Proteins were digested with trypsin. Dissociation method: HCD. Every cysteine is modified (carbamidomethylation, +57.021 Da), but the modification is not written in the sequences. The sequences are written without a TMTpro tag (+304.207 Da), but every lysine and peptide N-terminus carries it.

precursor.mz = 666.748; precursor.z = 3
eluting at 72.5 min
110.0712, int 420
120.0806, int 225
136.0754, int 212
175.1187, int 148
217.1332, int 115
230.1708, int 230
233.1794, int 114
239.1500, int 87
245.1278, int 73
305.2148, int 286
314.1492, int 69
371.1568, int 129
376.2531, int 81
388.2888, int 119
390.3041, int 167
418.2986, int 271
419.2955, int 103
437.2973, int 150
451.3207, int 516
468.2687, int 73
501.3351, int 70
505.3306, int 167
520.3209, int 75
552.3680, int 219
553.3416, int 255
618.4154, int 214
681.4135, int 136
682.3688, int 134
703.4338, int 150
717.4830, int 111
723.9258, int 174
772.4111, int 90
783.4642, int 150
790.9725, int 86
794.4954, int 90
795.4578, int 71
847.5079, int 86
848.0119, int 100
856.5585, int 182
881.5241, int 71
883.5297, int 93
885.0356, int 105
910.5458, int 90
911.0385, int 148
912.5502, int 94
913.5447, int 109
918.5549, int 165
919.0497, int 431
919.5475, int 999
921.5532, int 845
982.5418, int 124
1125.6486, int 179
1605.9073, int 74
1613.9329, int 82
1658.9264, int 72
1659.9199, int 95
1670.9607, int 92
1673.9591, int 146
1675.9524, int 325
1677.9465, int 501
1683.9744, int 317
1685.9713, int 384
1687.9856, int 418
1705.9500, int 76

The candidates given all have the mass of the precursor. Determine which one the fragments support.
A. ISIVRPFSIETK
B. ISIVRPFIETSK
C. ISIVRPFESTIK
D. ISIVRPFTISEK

Choice A, ISIVRPFSIETK. Number of matched b and y ions: 12 for A, 9 for B, 9 for C and 9 for D.

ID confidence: 99%
Fragment ions: {"y1": 451.32, "y2": 552.37, "y3": 681.41, "y4": 794.50, "y5": 881.52, "y7": 1125.65, "y11^2": 790.97, "b1": 418.30, "b2": 505.33, "b3": 618.42, "b4": 717.48, "b5^2": 437.30, "b5-NH3": 856.56, "a1": 390.30, "Imm-F": 120.08, "intact tag": 305.21}